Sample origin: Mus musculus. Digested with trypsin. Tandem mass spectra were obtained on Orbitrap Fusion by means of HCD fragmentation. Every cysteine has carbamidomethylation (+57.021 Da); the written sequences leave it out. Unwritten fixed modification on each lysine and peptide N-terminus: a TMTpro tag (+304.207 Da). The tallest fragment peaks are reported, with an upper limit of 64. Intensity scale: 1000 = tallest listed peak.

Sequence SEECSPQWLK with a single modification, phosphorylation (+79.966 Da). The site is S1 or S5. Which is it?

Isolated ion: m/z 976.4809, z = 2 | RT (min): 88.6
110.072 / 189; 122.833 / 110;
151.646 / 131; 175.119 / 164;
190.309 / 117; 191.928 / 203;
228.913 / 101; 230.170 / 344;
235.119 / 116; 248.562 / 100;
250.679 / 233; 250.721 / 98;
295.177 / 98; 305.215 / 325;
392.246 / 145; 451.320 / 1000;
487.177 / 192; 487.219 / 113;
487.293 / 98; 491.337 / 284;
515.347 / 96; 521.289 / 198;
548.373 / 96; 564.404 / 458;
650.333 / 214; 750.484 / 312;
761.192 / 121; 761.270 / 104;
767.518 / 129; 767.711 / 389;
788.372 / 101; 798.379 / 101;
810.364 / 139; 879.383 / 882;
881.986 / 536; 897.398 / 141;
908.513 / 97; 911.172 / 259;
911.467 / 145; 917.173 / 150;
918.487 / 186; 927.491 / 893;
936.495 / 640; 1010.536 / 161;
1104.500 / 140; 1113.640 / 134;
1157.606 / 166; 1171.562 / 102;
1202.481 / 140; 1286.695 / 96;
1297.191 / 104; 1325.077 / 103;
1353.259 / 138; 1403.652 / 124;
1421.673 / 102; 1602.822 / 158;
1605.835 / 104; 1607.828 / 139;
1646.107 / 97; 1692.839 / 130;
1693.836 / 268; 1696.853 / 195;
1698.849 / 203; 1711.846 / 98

Ion(s) b1 at 392.246, b2 at 521.289 and b3 at 650.333: match for S5, no match for S1. The location is S5: SEECS(+79.97)PQWLK.

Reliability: 0.99
Ions assigned: cleaved tag = 305.215 | b1 = 392.246 | y1 = 451.320 | b2 = 521.289 | y2 = 564.404 | b3 = 650.333 | y3 = 750.484 | b4 = 810.364 | b5-H3PO4 = 879.383 | parent-H3PO4(2+) = 927.491 | b7-H3PO4 = 1104.500 | b7 = 1202.481 | b9-H3PO4 = 1403.652